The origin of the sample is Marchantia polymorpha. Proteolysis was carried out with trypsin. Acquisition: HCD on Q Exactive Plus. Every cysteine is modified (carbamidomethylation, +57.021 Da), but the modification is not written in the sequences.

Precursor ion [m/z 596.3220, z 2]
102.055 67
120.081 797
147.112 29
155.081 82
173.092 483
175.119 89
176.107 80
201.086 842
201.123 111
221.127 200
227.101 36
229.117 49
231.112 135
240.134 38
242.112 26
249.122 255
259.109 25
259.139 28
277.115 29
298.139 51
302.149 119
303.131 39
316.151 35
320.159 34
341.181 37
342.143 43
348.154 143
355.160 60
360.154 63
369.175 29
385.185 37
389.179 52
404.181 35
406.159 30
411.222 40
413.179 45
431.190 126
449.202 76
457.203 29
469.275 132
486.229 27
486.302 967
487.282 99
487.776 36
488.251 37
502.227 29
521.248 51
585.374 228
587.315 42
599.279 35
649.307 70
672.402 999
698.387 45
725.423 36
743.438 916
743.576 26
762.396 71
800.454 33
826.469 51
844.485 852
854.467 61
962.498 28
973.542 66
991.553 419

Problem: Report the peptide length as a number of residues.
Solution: A total of 11 residues.

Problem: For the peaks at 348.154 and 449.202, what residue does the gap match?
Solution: The gap equals 101.048 and corresponds to threonine (T), which has a residue mass of 101.048.

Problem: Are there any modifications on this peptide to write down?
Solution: No modification to report.

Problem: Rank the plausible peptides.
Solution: AEFTASVPLTR
Est. probability: 0.99

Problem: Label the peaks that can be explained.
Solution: 175.119 -> y1 | 486.302 -> y4 | 585.374 -> y5 | 672.402 -> y6 | 743.438 -> y7 | 844.485 -> y8 | 991.553 -> y9 | 201.086 -> b2 | 348.154 -> b3 | 449.202 -> b4 | 259.139 -> y2-17 | 469.275 -> y4-17 | 725.423 -> y7-18 | 826.469 -> y8-18 | 973.542 -> y9-18 | 431.190 -> b4-18 | 502.227 -> b5-18 | 173.092 -> a2 | 320.159 -> a3 | 587.315 -> prec-18^2 | 221.127 -> internal FT-28 | 231.112 -> internal FT-18 | 249.122 -> internal FT | 259.109 -> internal EF-18 | 277.115 -> internal EF | 102.055 -> imm(E) | 120.081 -> imm(F)

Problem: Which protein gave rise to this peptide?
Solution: CBM20 domain-containing protein (AXG93_2318s1400, A0A176VPQ0), residues 376 to 386; it is shared, with other genes numbering 1.